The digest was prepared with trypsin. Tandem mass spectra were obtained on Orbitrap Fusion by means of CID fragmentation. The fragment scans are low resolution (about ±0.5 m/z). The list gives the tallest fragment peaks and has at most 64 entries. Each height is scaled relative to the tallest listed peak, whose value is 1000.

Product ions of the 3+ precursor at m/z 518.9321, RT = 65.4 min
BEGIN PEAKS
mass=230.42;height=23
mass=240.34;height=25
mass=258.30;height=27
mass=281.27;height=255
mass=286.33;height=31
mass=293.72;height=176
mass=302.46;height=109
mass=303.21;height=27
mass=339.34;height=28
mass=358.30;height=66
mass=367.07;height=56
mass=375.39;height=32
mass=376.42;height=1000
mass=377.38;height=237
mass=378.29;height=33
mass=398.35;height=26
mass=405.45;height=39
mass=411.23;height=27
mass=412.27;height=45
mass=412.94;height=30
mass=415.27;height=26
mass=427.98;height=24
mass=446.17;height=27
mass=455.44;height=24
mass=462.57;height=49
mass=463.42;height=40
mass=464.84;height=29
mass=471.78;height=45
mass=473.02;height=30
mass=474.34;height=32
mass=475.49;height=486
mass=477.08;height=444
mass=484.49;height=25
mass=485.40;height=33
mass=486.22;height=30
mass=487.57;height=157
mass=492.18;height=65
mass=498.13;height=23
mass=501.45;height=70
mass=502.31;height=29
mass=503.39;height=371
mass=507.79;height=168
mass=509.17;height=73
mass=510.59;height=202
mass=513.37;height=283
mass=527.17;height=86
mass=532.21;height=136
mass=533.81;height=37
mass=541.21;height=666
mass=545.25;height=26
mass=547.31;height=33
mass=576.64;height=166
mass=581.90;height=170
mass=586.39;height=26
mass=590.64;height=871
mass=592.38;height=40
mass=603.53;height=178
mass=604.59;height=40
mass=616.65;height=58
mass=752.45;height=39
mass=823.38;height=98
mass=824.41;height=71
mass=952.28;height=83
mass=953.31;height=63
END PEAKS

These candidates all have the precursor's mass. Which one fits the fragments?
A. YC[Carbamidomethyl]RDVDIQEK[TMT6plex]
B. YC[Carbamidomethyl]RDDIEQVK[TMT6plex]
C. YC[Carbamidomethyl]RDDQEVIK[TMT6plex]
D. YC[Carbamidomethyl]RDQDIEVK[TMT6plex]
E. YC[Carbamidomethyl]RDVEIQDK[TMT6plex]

Choice B, YC[Carbamidomethyl]RDDIEQVK[TMT6plex]. How many b and y ions does each candidate match? 5 for A, 13 for B, 6 for C, 8 for D and 7 for E.

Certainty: 0.95
Interpreted peaks: 302.46 y3 2+; 376.42 y1; 377.38 y1 isotope; 412.27 b6 2+; 475.49 y2; 477.08 b7 2+; 513.37 parent-H2O 3+; 541.21 b8 2+; 590.64 b9 2+; 603.53 y3; 604.59 y3 isotope; 823.38 b6